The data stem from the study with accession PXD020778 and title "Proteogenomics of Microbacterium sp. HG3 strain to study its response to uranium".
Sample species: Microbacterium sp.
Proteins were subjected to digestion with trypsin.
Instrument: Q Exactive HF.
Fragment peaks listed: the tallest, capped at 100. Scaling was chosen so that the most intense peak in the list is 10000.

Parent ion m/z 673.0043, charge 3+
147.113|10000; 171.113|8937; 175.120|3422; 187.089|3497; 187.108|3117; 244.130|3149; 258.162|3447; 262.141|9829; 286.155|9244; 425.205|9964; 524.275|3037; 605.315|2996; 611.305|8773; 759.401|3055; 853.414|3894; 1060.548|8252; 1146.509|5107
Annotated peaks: 147.11 (y1); 425.21 (y3); 262.14 (y2); 171.11 (b2); 611.31 (y5); 853.41 (y7); 244.13 (y2-H2O); 187.11 (int. SV); 759.40 (b7); 524.28 (y4)
Peptide matches: {"LGTMDKLLEYNQSVYDK": "very strong"}
Modifications: none; Formula: C89H141N21O30S; Precursor mass error: +1.8 ppm; Bonds covered: 8 of 16; Measured neutral mass: 2015.991 Da; Order not fixed by the main ion series: L1-G2, T3-L7, L8-Y10, N11-Q12